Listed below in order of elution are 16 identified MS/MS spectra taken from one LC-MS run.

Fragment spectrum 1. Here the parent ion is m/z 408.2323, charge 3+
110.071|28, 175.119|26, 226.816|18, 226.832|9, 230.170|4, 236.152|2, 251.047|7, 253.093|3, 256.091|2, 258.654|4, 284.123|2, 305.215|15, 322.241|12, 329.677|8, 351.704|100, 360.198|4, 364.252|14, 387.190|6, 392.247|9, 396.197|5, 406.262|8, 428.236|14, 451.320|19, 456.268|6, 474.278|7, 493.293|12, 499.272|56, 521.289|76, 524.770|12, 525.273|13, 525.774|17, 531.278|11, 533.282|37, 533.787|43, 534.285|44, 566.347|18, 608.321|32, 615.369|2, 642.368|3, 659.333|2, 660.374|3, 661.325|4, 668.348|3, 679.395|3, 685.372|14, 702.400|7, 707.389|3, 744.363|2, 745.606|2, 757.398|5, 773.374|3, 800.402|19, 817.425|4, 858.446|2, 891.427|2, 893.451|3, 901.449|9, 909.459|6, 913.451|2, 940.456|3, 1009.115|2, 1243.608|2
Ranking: {"(tmtpro)-TDSVANRR": 0.99}
Ion assignments: y1 at 175.119; y4^2 at 258.654; tag ion at 305.215; y6^2 at 351.704; b1 at 406.262; y3-17 at 428.236; a2 at 493.293; y4-17 at 499.272; b2 at 521.289; b3 at 608.321; y5 at 615.369; a4 at 679.395; y6-17 at 685.372; y6 at 702.400; b4 at 707.389; y7-17 at 800.402; y7 at 817.425

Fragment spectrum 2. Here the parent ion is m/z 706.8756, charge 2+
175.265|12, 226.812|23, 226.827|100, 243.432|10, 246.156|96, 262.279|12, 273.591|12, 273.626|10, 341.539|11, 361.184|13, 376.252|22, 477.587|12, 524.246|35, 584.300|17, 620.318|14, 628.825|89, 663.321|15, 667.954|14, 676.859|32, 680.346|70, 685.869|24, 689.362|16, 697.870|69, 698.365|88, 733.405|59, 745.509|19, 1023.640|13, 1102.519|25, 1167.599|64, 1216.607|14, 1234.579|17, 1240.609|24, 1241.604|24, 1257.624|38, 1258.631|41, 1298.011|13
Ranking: {"(tmtpro)-ALEDYRDAR": 0.90}
Ion assignments: y2 at 246.156; y3 at 361.184; b1 at 376.252; b7^2 at 584.300; y5-17 at 663.321; y5 at 680.346; p-18^2 at 697.870; p-17^2 at 698.365; b4 at 733.405; b7 at 1167.599

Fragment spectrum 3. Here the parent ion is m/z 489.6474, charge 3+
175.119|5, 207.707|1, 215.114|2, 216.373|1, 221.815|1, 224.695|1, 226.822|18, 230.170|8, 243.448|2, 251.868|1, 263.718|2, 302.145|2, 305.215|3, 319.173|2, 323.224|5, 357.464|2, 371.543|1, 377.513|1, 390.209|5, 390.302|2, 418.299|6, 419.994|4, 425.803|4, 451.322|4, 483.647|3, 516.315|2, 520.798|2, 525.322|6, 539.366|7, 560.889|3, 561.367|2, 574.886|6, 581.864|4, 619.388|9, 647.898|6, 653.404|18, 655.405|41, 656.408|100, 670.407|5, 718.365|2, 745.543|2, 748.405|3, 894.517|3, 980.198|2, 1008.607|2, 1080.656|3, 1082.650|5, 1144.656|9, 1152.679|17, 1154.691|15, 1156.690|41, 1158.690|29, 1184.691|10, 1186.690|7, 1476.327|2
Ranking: {"(tmtpro)-IK(tmtpro)QVASGR": 0.90}
Ion assignments: y1 at 175.119; y2-17 at 215.114; y3-17 at 302.145; tag ion at 305.215; y3 at 319.173; y4 at 390.209; a1 at 390.302; b1 at 418.299; b2^2 at 425.803; p-18^3 at 483.647; y7-18^2 at 516.315; y7^2 at 525.322; b4^2 at 539.366; b5^2 at 574.886

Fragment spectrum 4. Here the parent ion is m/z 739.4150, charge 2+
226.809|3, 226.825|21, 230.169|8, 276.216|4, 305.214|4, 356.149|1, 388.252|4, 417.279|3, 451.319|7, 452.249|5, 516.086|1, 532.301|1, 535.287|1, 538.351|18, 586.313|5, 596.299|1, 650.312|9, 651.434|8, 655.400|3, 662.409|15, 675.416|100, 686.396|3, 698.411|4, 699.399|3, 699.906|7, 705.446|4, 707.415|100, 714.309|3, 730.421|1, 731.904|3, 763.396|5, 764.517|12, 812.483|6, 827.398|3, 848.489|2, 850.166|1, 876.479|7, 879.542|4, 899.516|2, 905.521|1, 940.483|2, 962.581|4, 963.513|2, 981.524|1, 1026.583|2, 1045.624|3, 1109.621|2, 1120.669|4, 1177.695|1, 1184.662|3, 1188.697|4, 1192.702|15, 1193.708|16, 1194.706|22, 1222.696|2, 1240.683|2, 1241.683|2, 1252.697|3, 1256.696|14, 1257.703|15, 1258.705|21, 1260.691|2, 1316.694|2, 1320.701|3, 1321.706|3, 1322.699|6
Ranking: {"(tmtpro)-M(ox)M(ox)DLISK(tmtpro)": 0.90}
Ion assignments: tag ion at 305.214; y1 at 451.319; b1 at 452.249; b2-64 at 535.287; y2 at 538.351; b3-64 at 650.312; y3 at 651.434; p-64^2 at 707.415; b3 at 714.309; b4-64 at 763.396; y4 at 764.517; b4 at 827.398; b5-64 at 876.479; y5 at 879.542; b5 at 940.483; y6-64 at 962.581; b6-64 at 963.513; y6 at 1026.583

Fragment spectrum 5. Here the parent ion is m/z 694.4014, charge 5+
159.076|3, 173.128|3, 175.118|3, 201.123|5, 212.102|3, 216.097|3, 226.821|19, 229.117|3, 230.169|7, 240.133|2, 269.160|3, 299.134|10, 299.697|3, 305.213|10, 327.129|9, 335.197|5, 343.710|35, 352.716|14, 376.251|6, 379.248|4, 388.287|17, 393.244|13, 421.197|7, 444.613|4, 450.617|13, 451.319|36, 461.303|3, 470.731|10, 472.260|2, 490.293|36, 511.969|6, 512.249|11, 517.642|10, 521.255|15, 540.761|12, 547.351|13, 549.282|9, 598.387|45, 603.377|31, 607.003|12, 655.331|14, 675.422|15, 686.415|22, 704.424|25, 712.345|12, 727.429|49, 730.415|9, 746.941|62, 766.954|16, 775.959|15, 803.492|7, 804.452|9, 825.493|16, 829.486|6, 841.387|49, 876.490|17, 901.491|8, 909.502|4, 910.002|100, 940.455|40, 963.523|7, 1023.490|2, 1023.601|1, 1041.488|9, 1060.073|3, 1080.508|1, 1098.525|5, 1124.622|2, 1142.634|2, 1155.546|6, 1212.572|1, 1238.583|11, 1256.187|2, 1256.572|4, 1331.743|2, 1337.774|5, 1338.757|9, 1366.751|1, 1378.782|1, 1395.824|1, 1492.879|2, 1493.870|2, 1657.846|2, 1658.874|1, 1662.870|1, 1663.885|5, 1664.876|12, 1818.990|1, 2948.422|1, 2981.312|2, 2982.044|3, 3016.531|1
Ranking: {"(tmtpro)-ANITVNK(tmtpro)NSVPNDPK(tmtpro)SPFVTSGIR": 0.99}
Ion assignments: y1 at 175.118; tag ion at 305.213; int(PND) at 327.129; b1 at 376.251; b2 at 490.293; b3 at 603.377; y14^3 at 607.003; b7^2 at 675.422; b4-18 at 686.415; b4 at 704.424; y11^2 at 746.941; b9-18^2 at 766.954; b9^2 at 775.959; b5 at 803.492; y12^2 at 804.452; b10^2 at 825.493; y8 at 876.490; y14-17^2 at 901.491; y14^2 at 910.002; y9 at 963.523; y17^2 at 1060.073; y10 at 1395.824; y11 at 1492.879; y11 13C at 1493.870; y14 at 1818.990
Likely also present: (tmtpro)-EDYEVTGGTVEFK(tmtpro)/3 at m/z 694.70, with y1 at 451.319; b2 at 549.282; y2 at 598.387; b3 at 712.345; y3 at 727.429; b4 at 841.387; b5 at 940.455; b7 at 1098.525; y8 at 1142.634; b8 at 1155.546

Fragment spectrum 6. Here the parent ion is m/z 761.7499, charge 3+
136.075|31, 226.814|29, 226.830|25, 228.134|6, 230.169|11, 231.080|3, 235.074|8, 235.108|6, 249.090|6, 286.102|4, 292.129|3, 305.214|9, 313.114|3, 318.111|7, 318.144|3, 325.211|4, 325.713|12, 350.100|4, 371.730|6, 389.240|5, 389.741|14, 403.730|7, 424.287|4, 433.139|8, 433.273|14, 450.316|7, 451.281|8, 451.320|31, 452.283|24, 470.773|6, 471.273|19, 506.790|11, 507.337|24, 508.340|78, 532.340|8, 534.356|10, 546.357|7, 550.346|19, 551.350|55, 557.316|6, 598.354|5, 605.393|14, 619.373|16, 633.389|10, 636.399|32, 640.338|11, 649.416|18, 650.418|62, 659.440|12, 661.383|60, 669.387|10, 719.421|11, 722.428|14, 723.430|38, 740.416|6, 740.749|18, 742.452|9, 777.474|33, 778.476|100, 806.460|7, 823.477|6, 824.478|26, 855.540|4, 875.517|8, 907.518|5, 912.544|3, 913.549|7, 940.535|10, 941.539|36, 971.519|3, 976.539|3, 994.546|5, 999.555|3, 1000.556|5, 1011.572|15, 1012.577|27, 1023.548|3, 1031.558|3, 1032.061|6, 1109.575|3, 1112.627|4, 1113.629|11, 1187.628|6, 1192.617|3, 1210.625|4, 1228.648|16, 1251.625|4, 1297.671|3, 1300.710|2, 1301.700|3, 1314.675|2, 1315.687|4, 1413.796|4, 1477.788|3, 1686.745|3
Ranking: {"(tmtpro)-QLLTDNM(ox)DILHAM(ox)K(tmtpro)": 0.90}
Ion assignments: tag ion at 305.214; y4-64^2 at 371.730; y4^2 at 403.730; b1 at 433.273; y1 at 451.320; y2-64 at 534.356; b2 at 546.357; y2 at 598.354; y3-64 at 605.393; b3 at 659.440; y3 at 669.387; p-64^3 at 740.416; y4-64 at 742.452; y4 at 806.460; y5-64 at 855.540; b5 at 875.517; b8-64 at 1187.628; b8 at 1251.625; b9-64 at 1300.710; b10-64 at 1413.796; b10 at 1477.788
Likely also present: (tmtpro)-FVVQYATDSM(ox)TSQGK(tmtpro)/3 at m/z 762.73, with y2 at 508.340; b2 at 551.350; y3 at 636.399; b3 at 650.418; y4 at 723.430; b4 at 778.476; y5 at 824.478; b5 at 941.539; y6 at 971.519; b6 at 1012.577; b7 at 1113.629; b8 at 1228.648; b9 at 1315.687

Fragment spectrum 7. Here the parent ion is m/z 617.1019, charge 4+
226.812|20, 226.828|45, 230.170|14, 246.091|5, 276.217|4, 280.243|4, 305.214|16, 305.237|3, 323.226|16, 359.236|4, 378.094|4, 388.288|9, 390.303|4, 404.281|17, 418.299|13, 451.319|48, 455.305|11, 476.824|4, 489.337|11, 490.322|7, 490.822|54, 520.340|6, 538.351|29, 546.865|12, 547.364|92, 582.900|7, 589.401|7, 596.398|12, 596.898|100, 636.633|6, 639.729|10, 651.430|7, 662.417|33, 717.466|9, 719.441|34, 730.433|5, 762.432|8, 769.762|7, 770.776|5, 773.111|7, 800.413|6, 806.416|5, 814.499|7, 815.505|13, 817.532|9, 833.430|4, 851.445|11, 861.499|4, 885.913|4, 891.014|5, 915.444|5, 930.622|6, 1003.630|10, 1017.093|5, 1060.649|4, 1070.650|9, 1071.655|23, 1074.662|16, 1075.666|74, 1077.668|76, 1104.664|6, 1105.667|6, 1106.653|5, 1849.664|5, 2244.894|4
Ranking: {"(tmtpro)-K(tmtpro)TAALVMNIDDM(ox)SK(tmtpro)": 0.99}
Ion assignments: int(MN) at 246.091; tag ion at 305.214; int(DDM(ox)) at 378.094; y1 at 451.319; b3^2 at 455.305; b4^2 at 490.822; y2-18 at 520.340; y2 at 538.351; b5^2 at 547.364; b6^2 at 596.898; b7^2 at 662.417; b8^2 at 719.441; y4 at 800.413; y5-64 at 851.445; b11^2 at 891.014; y5 at 915.444

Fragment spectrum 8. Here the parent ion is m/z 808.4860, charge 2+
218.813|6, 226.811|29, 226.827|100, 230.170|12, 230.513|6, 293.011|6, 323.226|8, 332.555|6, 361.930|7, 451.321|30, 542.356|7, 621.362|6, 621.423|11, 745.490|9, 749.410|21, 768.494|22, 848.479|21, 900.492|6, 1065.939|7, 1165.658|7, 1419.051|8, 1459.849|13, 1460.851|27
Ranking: {"(tmtpro)-SGTAQVFGLK(tmtpro)": 0.99}
Ion assignments: y1 at 451.321; y3 at 621.423; b5 at 749.410; y4 at 768.494; b6 at 848.479; b9 at 1165.658

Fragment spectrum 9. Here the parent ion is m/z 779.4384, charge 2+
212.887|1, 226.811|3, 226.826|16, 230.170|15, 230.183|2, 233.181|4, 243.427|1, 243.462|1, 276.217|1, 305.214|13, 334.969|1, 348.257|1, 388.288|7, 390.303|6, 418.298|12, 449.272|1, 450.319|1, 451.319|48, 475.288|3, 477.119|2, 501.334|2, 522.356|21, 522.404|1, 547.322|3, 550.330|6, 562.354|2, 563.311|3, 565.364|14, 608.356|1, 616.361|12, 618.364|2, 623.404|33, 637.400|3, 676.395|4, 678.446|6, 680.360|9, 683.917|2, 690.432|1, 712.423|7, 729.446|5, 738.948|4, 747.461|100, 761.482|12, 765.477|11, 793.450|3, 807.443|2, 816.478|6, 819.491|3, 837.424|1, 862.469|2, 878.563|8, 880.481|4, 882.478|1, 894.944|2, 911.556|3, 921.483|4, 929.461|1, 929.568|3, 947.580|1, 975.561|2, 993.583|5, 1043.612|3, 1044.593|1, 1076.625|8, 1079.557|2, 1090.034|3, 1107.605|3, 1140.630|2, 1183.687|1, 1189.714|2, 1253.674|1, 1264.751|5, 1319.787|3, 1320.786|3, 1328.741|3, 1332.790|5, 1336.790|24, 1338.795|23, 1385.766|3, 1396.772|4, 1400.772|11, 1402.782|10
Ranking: {"(tmtpro)-SGNLMNWK(tmtpro)": 0.90}
Ion assignments: tag ion at 305.214; b2 at 449.272; y1 at 451.319; b3 at 563.311; y2 at 637.400; b4 at 676.395; b5 at 807.443; y4 at 882.478; b6 at 921.483
Likely also present: (tmtpro)-LM(ox)DLSINK(tmtpro)/2 at m/z 779.46, with y2 at 565.364; y3 at 678.446; b3 at 680.360; y4 at 765.477; b4 at 793.450; y5 at 878.563; b5 at 880.481; b7 at 1107.605; y7 at 1140.630

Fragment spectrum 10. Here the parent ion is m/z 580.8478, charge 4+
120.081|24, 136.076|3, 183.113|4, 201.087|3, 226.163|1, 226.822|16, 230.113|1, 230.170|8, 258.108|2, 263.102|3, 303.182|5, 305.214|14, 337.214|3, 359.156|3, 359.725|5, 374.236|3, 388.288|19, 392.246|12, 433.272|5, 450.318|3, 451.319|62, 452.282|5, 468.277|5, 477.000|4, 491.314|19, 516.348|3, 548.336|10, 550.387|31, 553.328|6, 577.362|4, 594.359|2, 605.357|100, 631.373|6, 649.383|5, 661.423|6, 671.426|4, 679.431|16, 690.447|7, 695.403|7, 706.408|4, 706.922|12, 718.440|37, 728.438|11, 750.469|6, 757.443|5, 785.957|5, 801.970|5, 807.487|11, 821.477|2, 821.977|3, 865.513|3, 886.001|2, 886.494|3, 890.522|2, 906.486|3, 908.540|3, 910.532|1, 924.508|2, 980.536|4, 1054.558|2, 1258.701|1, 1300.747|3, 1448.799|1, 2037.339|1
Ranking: {"(tmtpro)-SVNIFDK(tmtpro)TGAEVK(tmtpro)": 0.99}
Ion assignments: F immonium at 120.081; int(AE) at 201.087; y1^2 at 226.163; int(TGA) at 230.113; int(GAE) at 258.108; int(FD) at 263.102; tag ion at 305.214; int(TGAE) at 359.156; b1 at 392.246; y1 at 451.319; b2 at 491.314; int(DK(tmtpro)) at 548.336; y2 at 550.387; a3 at 577.362; b3 at 605.357; int(DK(tmtpro)T-18) at 631.373; int(DK(tmtpro)T) at 649.383; y3-18 at 661.423; y3 at 679.431; a4 at 690.447; int(FDK(tmtpro)) at 695.403; int(DK(tmtpro)TG) at 706.408; b7^2 at 706.922; b4 at 718.440; y8^2 at 728.438; y4 at 750.469; b8^2 at 757.443; b9^2 at 785.957; y9^2 at 801.970; y5 at 807.487; b10^2 at 821.477; b10^2 13C at 821.977; b5 at 865.513; b11^2 at 886.001; b11^2 13C at 886.494; y6-18 at 890.522; y6 at 908.540; b6 at 980.536

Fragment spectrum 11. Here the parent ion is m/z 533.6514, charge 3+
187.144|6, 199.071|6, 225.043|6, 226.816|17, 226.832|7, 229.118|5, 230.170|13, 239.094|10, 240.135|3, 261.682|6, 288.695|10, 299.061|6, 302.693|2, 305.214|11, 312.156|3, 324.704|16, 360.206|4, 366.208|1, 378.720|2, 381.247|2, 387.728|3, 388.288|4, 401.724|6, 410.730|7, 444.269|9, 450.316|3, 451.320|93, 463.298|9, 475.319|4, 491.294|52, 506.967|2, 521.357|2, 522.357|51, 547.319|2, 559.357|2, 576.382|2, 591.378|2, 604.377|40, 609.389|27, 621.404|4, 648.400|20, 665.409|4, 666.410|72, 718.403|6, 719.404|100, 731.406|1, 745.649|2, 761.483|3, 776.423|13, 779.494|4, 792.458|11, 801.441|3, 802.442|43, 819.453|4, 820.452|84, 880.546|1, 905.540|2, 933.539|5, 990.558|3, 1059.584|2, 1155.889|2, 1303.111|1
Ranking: {"(tmtpro)-WLDTLGSAK(tmtpro)": 0.99}
Ion assignments: int(LD) at 229.118; y2^2 at 261.682; tag ion at 305.214; y4-18^2 at 324.704; y5-18^2 at 381.247; y1 at 451.320; a1 at 463.298; b1 at 491.294; y2 at 522.357; a2 at 576.382; y3-18 at 591.378; b2 at 604.377; y3 at 609.389; y4-18 at 648.400; y4 at 666.410; b3 at 719.404; y5-18 at 761.483; y5 at 779.494; a4 at 792.458; b4-18 at 802.442; b4 at 820.452; y6 at 880.546; a5 at 905.540; b5 at 933.539; b6 at 990.558; b7-18 at 1059.584

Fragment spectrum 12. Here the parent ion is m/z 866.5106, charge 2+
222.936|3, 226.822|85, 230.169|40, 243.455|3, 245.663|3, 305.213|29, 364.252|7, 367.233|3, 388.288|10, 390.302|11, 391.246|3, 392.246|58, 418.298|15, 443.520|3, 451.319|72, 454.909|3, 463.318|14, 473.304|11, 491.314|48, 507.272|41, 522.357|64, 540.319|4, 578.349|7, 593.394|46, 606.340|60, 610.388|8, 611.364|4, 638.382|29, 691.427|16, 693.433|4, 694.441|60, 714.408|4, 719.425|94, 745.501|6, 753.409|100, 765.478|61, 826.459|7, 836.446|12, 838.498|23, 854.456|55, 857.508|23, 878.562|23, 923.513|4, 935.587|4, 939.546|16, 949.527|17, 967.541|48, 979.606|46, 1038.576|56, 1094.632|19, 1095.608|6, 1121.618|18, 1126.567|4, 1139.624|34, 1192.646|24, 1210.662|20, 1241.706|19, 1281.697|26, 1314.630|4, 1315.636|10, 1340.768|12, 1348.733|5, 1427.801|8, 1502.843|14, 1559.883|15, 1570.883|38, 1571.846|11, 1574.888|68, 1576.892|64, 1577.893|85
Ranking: {"(tmtpro)-SVFDTLATAAK(tmtpro)": 0.99}
Ion assignments: tag ion at 305.213; a1 at 364.252; b1 at 392.246; y1 at 451.319; a2 at 463.318; b2-18 at 473.304; b2 at 491.314; y2 at 522.357; y3 at 593.394; a3 at 610.388; b3 at 638.382; y4 at 694.441; b4 at 753.409; y5 at 765.478; a5 at 826.459; b5-18 at 836.446; b5 at 854.456; p-18^2 at 857.508; y6 at 878.562; a6 at 939.546; b6-18 at 949.527; b6 at 967.541; y7 at 979.606; b7 at 1038.576; y8 at 1094.632; b8-18 at 1121.618; b8 at 1139.624; b9-18 at 1192.646; b9 at 1210.662; y9 at 1241.706; b10 at 1281.697; y10 at 1340.768

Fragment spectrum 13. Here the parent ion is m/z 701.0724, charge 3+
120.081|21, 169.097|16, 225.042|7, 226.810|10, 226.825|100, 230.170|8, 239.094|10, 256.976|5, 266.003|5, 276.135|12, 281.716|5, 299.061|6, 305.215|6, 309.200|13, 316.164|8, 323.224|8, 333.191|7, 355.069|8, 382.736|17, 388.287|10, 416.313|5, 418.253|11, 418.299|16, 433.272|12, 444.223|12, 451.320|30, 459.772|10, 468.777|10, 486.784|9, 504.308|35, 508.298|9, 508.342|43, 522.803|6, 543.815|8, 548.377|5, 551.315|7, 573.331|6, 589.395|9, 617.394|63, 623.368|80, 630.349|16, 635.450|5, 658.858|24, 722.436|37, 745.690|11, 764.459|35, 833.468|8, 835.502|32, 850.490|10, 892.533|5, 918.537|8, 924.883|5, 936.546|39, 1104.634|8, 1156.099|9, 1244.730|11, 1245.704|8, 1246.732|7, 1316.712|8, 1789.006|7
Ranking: {"(tmtpro)-QAIFATPAFQVDGK(tmtpro)": 0.99}
Ion assignments: F immonium at 120.081; int(PA) at 169.097; int(FQ) at 276.135; tag ion at 305.215; int(PAF) at 316.164; b1 at 433.272; int(PAFQ) at 444.223; y1 at 451.320; b2 at 504.308; y2 at 508.342; a3 at 589.395; b3 at 617.394; y3 at 623.368; y4 at 722.436; b4 at 764.459; y5-17 at 833.468; b5 at 835.502; y5 at 850.490; b6-18 at 918.537; b6 at 936.546; b8 at 1104.634

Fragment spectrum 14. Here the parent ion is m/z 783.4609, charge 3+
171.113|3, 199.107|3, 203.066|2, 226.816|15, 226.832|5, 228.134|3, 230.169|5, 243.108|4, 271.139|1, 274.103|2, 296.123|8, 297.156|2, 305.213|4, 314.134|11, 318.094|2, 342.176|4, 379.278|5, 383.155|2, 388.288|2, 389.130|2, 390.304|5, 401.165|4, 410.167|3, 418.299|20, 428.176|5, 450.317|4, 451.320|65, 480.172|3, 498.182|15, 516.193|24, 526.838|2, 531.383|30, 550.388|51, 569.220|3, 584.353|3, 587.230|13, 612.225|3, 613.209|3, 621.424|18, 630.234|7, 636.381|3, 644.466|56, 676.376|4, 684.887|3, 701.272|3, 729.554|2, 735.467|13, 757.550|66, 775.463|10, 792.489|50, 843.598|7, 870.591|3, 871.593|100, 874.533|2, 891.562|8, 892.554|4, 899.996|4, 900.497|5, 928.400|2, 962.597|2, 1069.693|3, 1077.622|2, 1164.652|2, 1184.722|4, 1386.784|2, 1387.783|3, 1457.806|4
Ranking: {"(tmtpro)-ILLINPTDSDAVGNAVK(tmtpro)": 0.99}
Ion assignments: int(AV) at 171.113; int(PT) at 199.107; int(DS) at 203.066; int(IN) at 228.134; int(GNA) at 243.108; int(VGN) at 271.139; int(SDA) at 274.103; int(PTD-18) at 296.123; tag ion at 305.213; int(PTD) at 314.134; int(DSD) at 318.094; int(AVGN) at 342.176; int(DSDA) at 389.130; a1 at 390.304; int(PTDS) at 401.165; b1 at 418.299; int(NPTD) at 428.176; y1 at 451.320; int(PTDSD) at 516.193; b2 at 531.383; y2 at 550.388; int(PTDSDA) at 587.230; y3 at 621.424; b3 at 644.466; a4 at 729.554; y4 at 735.467; b4 at 757.550; y5-17 at 775.463; y5 at 792.489; a5 at 843.598; b5 at 871.593; y6-17 at 874.533; y6 at 891.562; y15-18^2 at 900.497; y7 at 962.597; b7 at 1069.693; y8 at 1077.622; y9 at 1164.652; b8 at 1184.722; b10 at 1386.784; b10 13C at 1387.783; b11 at 1457.806

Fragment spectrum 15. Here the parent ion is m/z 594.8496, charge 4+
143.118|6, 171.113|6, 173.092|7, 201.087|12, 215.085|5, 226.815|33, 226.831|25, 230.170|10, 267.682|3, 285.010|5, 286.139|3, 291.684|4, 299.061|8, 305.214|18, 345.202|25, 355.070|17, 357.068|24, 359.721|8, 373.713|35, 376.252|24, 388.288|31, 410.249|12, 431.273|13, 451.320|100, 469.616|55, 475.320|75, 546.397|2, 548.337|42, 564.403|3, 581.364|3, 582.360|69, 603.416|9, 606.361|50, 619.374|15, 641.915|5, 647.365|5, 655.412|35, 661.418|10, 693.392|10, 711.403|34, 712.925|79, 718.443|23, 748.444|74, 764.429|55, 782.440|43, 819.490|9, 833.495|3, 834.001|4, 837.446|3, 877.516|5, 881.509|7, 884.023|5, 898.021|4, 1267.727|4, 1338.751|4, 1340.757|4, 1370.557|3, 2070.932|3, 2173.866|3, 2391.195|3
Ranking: {"(tmtpro)-AVMTGLK(tmtpro)DAVAEMK(tmtpro)": 0.99}
Ion assignments: int(GL-28) at 143.118; int(GL) at 171.113; int(AE-28) at 173.092; int(AE) at 201.087; int(DAV) at 286.139; y2^2 at 291.684; tag ion at 305.214; b1 at 376.252; y1 at 451.320; b2 at 475.320; int(LK(tmtpro)) at 546.397; int(K(tmtpro)D) at 548.337; y2 at 582.360; int(GLK(tmtpro)) at 603.416; b3 at 606.361; int(K(tmtpro)DA) at 619.374; b7^2 at 655.412; int(LK(tmtpro)D) at 661.418; y3-18 at 693.392; y3 at 711.403; b8^2 at 712.925; int(GLK(tmtpro)D) at 718.443; b9^2 at 748.444; b5 at 764.429; y4 at 782.440; b11^2 at 833.495; b11^2 13C at 834.001; b6 at 877.516; y5 at 881.509; b12^2 at 898.021

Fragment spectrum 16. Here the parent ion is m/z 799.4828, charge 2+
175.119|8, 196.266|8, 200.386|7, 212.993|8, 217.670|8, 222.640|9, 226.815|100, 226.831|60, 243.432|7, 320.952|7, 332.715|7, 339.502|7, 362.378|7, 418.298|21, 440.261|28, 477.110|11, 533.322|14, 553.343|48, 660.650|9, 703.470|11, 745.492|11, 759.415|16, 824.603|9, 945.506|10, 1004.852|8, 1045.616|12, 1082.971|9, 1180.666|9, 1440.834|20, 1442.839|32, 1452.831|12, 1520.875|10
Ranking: {"(tmtpro)-LATLLNDIPPAR": 0.90}
Ion assignments: y1 at 175.119; b1 at 418.298; y4 at 440.261; y5 at 553.343; b4 at 703.470; b7 at 1045.616; y11 at 1180.666

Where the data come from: The digesting enzyme was trypsin. Acquisition was done on Orbitrap Fusion Lumos.